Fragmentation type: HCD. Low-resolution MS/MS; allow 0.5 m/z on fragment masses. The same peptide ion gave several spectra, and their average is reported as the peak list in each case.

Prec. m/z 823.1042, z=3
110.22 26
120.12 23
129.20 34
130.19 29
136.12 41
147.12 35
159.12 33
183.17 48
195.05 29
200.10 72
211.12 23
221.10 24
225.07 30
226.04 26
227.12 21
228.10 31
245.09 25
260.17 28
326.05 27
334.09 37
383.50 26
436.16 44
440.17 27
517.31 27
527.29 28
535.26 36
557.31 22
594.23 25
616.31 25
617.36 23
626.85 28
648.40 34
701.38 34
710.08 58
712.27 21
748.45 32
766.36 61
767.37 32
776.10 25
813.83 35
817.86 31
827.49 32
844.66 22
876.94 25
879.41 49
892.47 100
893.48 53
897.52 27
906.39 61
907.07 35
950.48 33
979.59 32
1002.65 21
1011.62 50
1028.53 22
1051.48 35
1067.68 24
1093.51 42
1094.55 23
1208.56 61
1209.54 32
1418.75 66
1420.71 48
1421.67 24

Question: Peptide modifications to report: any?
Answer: None to report.

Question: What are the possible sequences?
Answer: YGIINLDKPSNPSSHEVVAWIK - near certain, 99%

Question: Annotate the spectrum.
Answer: 110.22 H immonium, 129.20 y1-H2O, 136.12 Y immonium, 147.12 y1, 159.12 W immonium, 221.10 b2, 260.17 y2, 334.09 b3, 517.31 y4, 616.31 y5, 626.85 y11^2, 712.27 y19^3, 776.10 y14^2, 844.66 y7, 876.94 b16^2, 897.52 y16^2, 1067.68 y19^2

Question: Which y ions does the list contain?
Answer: y1, y2, y4, y5, y7, y11, y14, y16 and y19.

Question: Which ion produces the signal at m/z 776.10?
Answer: Assignment for m/z 776.10: y14^2, i.e. the last 14 residues (PSNPSSHEVVAWIK), charge 2+.

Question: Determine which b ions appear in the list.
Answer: b2, b3 and b16.